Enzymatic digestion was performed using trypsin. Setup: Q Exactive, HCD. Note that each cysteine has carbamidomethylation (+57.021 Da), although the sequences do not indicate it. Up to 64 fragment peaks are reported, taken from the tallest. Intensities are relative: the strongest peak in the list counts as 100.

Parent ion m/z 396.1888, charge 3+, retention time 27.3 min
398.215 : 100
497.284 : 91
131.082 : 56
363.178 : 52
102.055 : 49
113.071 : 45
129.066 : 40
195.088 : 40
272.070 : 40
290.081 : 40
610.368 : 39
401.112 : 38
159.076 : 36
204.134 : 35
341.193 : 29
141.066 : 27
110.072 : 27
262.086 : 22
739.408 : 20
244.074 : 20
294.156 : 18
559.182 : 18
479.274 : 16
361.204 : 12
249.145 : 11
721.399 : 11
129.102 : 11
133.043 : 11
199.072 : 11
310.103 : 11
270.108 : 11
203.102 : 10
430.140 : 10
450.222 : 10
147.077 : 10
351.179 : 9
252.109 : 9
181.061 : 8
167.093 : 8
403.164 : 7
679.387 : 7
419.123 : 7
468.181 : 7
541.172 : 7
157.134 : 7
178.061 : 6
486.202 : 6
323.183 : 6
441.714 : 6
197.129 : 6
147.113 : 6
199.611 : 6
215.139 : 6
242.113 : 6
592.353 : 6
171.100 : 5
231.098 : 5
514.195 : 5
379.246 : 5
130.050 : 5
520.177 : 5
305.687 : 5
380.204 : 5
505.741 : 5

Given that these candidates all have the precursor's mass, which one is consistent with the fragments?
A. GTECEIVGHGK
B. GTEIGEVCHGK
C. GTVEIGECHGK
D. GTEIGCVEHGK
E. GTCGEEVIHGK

A; GTECEIVGHGK. b and y ions matched to peaks: 13 for A, 6 for B, 5 for C, 6 for D and 5 for E.

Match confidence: confident, 99%
Annotation:
102.055 immonium E
110.072 immonium H
129.102 y(1)-H2O
131.082 a(2)
133.043 immonium C(cam)
141.066 b(2)-H2O
147.113 y(1)
159.076 b(2)
167.093 GH-CO internal
171.100 y(3) 2+
195.088 GH internal
199.611 y(4) 2+
203.102 TE-CO internal
204.134 y(2)
231.098 TE internal
249.145 y(5) 2+
252.109 GHG internal
262.086 EC-CO internal
270.108 b(3)-H2O
272.070 EC-H2O internal
290.081 EC internal
294.156 VGH internal
305.687 y(6) 2+
323.183 y(3)-H2O
341.193 y(3)
351.179 VGHG internal
361.204 y(7)-H2O 2+
380.204 y(4)-H2O
398.215 y(4)
401.112 ECE-H2O internal
403.164 CEI internal
419.123 ECE internal
430.140 b(4)-H2O
441.714 y(8)-NH3 2+
450.222 y(8) 2+
497.284 y(5)
505.741 y(9)-H2O 2+
559.182 b(5)-H2O
610.368 y(6)
721.399 y(7)-H2O
739.408 y(7)